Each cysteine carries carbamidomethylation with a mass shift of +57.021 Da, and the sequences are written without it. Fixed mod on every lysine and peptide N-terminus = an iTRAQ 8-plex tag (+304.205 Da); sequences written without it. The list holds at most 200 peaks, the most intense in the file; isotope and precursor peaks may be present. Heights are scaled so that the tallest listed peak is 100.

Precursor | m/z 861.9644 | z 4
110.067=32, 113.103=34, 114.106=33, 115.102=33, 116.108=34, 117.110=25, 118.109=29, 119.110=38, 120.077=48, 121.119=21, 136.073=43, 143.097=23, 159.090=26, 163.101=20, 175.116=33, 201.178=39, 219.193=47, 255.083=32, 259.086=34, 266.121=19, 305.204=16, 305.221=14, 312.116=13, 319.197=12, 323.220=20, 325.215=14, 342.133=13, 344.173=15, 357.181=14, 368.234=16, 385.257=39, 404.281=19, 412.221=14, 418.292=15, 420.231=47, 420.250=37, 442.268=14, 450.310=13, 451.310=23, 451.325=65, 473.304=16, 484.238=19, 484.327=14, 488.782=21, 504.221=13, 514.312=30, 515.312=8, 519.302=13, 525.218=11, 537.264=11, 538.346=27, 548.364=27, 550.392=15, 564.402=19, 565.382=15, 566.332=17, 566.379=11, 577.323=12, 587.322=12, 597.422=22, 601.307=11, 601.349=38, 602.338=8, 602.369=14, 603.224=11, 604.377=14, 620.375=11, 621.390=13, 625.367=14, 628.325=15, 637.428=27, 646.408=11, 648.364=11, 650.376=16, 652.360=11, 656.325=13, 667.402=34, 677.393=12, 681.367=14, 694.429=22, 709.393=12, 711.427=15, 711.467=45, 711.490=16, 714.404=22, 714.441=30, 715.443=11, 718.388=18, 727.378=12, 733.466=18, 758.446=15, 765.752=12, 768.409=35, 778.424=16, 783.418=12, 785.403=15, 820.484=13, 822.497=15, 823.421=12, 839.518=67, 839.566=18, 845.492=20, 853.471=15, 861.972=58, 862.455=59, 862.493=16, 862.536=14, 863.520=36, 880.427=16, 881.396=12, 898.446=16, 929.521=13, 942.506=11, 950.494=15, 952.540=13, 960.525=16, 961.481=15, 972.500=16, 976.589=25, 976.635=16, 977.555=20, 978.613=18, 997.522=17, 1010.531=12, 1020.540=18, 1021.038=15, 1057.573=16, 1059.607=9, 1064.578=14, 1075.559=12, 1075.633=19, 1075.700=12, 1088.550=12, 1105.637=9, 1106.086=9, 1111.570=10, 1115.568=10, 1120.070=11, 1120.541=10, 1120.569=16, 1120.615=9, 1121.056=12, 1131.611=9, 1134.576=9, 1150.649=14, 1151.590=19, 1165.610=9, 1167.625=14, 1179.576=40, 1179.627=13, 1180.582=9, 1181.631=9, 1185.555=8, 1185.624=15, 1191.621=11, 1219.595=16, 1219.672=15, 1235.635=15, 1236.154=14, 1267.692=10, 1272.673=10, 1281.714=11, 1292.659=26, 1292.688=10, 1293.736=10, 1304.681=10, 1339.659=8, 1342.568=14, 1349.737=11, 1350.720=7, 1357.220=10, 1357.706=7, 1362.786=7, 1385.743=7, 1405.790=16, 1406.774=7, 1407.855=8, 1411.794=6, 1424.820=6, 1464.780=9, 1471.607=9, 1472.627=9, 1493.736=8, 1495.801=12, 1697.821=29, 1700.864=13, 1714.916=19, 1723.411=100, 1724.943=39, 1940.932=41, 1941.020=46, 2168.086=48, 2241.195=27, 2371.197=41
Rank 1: DVTLSESDFRDEIEVAGAMVHQNLVPLR
Assignment confidence: 0.90
Next best: none close
Calculated monoisotopic mass: 3443.7662 Da
Mass error: +18.1 ppm
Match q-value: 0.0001
Neutral mass: 3443.828 Da
Peaks accounted for:
  839.518 y7+
  2168.086 b17+
  711.467 y6+
  1940.932 b14+
  385.257 y3+
  119.110 reporter
  420.250 b1+
  116.108 reporter
  113.103 reporter
  175.116 y1+
  114.106 reporter
  115.102 reporter
  118.109 reporter
  976.589 y8+
  117.110 reporter
  694.429 y6-NH3+
  597.422 y5+
  121.119 reporter
  488.782 y8++
  1151.590 b8+
  1075.633 y9+
  368.234 y3-NH3+
  1120.569 b18++ M+1
  1405.790 y13+
  822.497 y7-NH3+
  785.403 b11++
  484.327 y4+
  519.302 b2+
  820.484 b5+
  929.521 y17-H2O++
  1120.070 b18++
  602.338 b3-H2O+

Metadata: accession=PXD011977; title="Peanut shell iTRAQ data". In terms of species, the sample is from Arachis hypogaea. Sample conditions: run type: fraction series; material: shell; extract: high-pH reversed-phase peptide fraction; itraq channels: mixed treatment conditions. The enzyme used for digestion was trypsin. Instrument of acquisition: TripleTOF 5600.